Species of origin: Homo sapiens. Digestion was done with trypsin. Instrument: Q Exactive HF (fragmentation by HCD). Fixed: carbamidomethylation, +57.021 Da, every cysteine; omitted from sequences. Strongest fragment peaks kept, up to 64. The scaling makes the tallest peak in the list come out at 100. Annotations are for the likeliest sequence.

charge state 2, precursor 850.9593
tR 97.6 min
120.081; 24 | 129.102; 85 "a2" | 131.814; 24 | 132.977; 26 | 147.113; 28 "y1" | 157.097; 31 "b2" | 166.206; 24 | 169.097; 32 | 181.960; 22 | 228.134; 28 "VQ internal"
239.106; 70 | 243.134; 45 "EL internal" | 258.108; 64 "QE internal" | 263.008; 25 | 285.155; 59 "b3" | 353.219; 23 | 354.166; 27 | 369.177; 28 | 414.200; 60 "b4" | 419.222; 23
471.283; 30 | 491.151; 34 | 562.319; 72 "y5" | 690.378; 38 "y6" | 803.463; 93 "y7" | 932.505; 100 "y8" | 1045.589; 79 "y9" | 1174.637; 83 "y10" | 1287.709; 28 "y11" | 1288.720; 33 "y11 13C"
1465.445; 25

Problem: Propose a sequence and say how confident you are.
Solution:
1. GVQELEIELQSQLSK [99%]

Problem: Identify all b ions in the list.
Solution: b2, b3 and b4.